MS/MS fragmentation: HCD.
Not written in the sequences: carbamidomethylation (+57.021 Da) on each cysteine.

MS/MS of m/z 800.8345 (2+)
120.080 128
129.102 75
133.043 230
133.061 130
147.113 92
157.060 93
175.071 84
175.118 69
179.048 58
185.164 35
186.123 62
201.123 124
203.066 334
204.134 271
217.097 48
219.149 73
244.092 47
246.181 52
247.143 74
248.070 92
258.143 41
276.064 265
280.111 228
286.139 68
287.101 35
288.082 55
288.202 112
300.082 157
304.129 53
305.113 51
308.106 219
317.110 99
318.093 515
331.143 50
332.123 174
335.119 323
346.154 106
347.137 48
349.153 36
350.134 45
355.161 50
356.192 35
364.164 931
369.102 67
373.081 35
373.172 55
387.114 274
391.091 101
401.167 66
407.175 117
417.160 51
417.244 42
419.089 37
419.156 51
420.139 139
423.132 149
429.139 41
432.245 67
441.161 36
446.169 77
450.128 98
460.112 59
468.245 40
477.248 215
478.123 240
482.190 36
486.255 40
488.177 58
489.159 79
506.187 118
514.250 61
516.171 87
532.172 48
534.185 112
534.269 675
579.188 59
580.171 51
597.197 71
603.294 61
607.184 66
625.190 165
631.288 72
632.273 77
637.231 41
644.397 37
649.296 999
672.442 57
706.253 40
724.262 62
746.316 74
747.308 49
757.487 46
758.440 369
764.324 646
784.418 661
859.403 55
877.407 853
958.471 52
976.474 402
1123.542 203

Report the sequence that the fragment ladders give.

Neutral mass 1599.654 Da (precursor m/z 800.8345, 2+).

The y series goes from the C-terminus, and its starting value is water plus a proton (19.018):
y1 147.113: +128.095 = K
y2 204.134: +57.021 = G
y3 364.164: +160.030 = C(+57.02)
y4 477.248: +113.084 = L/I
y5 534.269: +57.021 = G
y6 649.296: +115.027 = maybe D
y7 764.324: +115.028 = D
y8 877.407: +113.083 = L/I
y9 976.474: +99.067 = V
y10 1123.542: +147.068 = F
Interval from the last y ion to the full peptide (MH+): 477.12 = a gap, left open

b series, N-terminal residue first, counted from a proton (1.007):
b2 203.066: +202.059 = a gap that could be A + M, or D + S
b3 318.093: +115.027 = D
b4 478.123: +160.030 = C(+57.02)
b5 625.190: +147.067 = F
b6 724.262: +99.072 = V

Result: (202.059 Da)DCFVLD(115.027 Da)GLCGK, incomplete where a mass is shown. I and L are not distinguished.

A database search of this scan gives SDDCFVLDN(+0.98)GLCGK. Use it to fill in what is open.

SD weighs 202.059, for the gap of 202.059.
N(+0.98) weighs 115.027, for the gap of 115.027.
Its calculated mass is 1599.655 Da, and the precursor gives 1599.654.

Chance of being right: 99%
Interpreted peaks: Imm-F (120.080) | y1-H2O (129.102) | Imm-C(cam) (133.043) | y1 (147.113) | a2 (175.071) | y2-H2O (186.123) | b2 (203.066) | y2 (204.134) | int FV-CO (219.149) | int FV (247.143) | int DC-CO (248.070) | int DC (276.064) | int CF-CO (280.111) | int N(+0.98)GL (286.139) | int DN(+0.98)G (288.082) | b3-H2O (300.082) | int CF (308.106) | b3 (318.093) | int GLC (331.143) | y3-H2O (346.154) | y3-NH3 (347.137) | y3 (364.164) | int DDC (391.091) | int LDN(+0.98)G (401.167) | int CFV (407.175) | int DCF (423.132) | int N(+0.98)GLC (446.169) | a4 (450.128) | b4-H2O (460.112) | y4 (477.248) | b4 (478.123) | y5 (534.269) | a5 (597.197) | b5-H2O (607.184) | b5 (625.190) | y6-NH3 (632.273) | y6 (649.296) | b6-H2O (706.253) | b6 (724.262) | y7-H2O (746.316) | y7 (764.324) | y8-H2O (859.403) | y8 (877.407) | y9-H2O (958.471) | y9 (976.474) | y10 (1123.542)